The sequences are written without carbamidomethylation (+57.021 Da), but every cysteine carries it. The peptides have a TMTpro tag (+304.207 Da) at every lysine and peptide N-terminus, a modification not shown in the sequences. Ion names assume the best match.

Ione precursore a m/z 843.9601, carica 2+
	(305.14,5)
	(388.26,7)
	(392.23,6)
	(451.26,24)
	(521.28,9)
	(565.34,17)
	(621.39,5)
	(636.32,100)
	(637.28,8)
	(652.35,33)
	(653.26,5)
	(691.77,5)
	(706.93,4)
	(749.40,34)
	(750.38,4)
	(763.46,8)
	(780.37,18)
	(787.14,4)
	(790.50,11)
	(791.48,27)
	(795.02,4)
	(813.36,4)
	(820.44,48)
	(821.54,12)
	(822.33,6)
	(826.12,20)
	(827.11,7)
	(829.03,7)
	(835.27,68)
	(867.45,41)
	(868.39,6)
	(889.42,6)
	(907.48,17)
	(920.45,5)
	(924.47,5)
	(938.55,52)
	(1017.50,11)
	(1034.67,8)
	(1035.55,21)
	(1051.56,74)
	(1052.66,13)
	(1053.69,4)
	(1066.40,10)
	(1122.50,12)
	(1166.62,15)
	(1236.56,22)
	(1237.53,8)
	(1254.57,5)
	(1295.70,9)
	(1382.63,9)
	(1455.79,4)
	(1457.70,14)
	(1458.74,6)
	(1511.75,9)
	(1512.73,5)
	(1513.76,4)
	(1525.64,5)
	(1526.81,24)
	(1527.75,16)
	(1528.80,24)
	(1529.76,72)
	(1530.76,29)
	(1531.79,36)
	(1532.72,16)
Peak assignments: 451.26 y1+ +K, 565.34 y2+ +N, 652.35 y3+ +S, 780.37 y4+ +Q, 867.45 y5+ +S, 938.55 y6+ +A, 1051.56 y7+ +I, 1166.62 y8+ +D, 1295.70 y9+ +E, 392.23 b1+ +S, 521.28 b2+ +E, 636.32 b3+ +D, 749.40 b4+ +I, 820.44 b5+ +A, 907.48 b6+ +S, 1035.55 b7+ +Q, 1122.50 b8+ +S, 1236.56 b9+ +N, 763.46 y4-NH3+, 920.45 y6-H2O+, 1034.67 y7-NH3+, 889.42 b6-H2O+, 1017.50 b7-H2O+, 835.27 p-H2O++, 637.28 b3+ M+1, 653.26 y3+ M+1, 750.38 b4+ M+1, 821.54 b5+ M+1, 868.39 y5+ M+1, 1052.66 y7+ M+1, 1237.53 b9+ M+1
Top hit: SEDIASQSNK [firm]
Mods: only the fixed ones
Chemical formula: C58[13C]14H121N15[15N]4O26
Theoretical neutral mass: 1685.9081 Da
Mass error: -1.5 ppm
Bonds covered: 9 of 9
Protein match: Zinc finger CCCH domain-containing protein 7A (ZC3H7A, Q8IWR0)
Residues: 829-838
Species: Homo sapiens
Measured neutral mass: 1685.906 Da

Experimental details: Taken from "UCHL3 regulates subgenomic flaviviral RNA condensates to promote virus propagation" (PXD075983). Organism(s): Homo sapiens. Biotin-labelled proteins captured on streptavidin magnetic beads, eluted by boiling, digested, TMT labelled, peptides fractionated; LC-MS/MS on Q Exactive Orbitrap. Experimental condition: strain: HEK293; material: streptavidin pulldown of cell lysate; extract: biotinylated proteins (BASU proximity labelling, streptavidin enrichment); mixed conditions: ZIKV sfRNA-BoxB or control RNA motif, Zika virus or mock infection. Proteolytic enzyme: trypsin. Spectra were recorded on Q Exactive HF using CID fragmentation. Fragment m/z values are accurate only to about 0.5.